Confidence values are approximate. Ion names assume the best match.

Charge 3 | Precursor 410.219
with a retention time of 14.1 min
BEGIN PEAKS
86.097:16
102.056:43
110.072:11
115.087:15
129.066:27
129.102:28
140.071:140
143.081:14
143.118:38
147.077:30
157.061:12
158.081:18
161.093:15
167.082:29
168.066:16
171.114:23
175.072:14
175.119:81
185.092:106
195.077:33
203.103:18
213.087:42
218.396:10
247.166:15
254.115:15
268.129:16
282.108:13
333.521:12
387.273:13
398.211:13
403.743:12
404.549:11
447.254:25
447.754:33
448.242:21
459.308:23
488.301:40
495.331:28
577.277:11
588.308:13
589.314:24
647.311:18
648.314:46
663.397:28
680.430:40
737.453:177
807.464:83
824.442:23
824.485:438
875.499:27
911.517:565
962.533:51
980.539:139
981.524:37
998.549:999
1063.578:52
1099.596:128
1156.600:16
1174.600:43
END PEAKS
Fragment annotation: 175.119 y1; 387.273 y3; 680.430 y5; 737.453 y6; 824.485 y7; 911.517 y8; 998.549 y9; 333.521 y9(3+); 1099.596 y10; 807.464 y7-17; 403.743 y7-18(2+); 447.254 y8-18(2+); 447.754 y8-17(2+); 980.539 y9-18; 981.524 y9-17; 213.087 b2-18; 102.056 a1; 203.103 a2; 147.077 internal-SS-28; 157.061 internal-SS-18; 175.072 internal-SS; 86.097 imm(L/I); 110.072 imm(H)
Proposed sequence: ETSSSGHRIVR
Est. probability: 0.99
Monoisotopic mass: 1227.6320 Da
Intensity explained: 74%
Organism: Homo sapiens

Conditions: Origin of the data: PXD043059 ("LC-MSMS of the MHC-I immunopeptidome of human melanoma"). Material from Homo sapiens was analysed. The peptides were not produced by a protease digestion step. MS/MS acquired on orbitrap.